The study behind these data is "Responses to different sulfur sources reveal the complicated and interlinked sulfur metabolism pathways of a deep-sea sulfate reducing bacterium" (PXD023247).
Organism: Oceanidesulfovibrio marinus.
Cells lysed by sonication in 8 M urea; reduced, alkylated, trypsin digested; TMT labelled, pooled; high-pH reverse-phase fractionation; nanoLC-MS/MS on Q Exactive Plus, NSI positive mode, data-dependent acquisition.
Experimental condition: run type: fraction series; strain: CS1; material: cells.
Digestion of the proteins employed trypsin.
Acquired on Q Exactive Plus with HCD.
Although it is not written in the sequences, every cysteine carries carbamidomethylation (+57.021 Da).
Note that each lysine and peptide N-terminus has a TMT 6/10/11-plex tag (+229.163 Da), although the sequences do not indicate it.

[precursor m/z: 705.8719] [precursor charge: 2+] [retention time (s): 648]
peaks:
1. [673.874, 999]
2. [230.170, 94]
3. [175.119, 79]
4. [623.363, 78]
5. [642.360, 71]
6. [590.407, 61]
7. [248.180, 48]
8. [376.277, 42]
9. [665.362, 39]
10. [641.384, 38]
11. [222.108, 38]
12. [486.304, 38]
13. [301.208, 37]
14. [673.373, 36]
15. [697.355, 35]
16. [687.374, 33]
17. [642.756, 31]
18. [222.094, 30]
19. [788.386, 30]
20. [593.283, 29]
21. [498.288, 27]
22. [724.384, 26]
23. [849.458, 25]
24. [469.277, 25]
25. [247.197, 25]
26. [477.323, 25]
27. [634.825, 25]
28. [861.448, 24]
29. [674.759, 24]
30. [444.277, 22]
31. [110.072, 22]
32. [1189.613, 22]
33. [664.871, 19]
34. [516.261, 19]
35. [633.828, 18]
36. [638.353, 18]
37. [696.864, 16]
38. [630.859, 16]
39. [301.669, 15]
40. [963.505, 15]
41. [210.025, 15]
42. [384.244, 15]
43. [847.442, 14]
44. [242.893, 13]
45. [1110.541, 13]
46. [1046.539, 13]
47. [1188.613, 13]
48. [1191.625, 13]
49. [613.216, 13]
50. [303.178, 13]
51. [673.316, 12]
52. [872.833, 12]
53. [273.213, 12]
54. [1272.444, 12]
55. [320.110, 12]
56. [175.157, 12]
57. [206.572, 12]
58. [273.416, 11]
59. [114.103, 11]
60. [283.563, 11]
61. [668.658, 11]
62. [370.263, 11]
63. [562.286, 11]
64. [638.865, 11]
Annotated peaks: 175.12 -> y1 +R, 486.30 -> y4 +PTI, 623.36 -> y5 +H, 849.46 -> y7 +PE, 963.51 -> y8 +N, 1110.54 -> y9 +M[Oxidation], 301.21 -> b1 +A, 562.29 -> b3 +M[Oxidation]N, 788.39 -> b5 +PE, 469.28 -> y4-NH3, 303.18 -> y5-H2O^2, 1046.54 -> y9-CH4SO, 384.24 -> b2-CH4SO, 498.29 -> b3-CH4SO, 724.38 -> b5-CH4SO, 861.45 -> b6-CH4SO, 273.21 -> a1, 673.87 -> precursor-CH4SO^2, 696.86 -> precursor-H2O^2, 697.36 -> precursor-NH3^2, 110.07 -> imm H, 230.17 -> whole tag
Assignment: AM[Oxidation]NPEHPTIR [99%]
Mods: oxidation on M2
Formula: C57[13C]4H100N17[15N]O18S
Monoisotopic mass: 1409.7288 Da
Matched intensity: 63%
Bond coverage: 6 of 9
Protein: Pyruvate:ferredoxin oxidoreductase (nifJ, A0ABX6NC80)
Location: 207-216
Observed mass: 1409.729 Da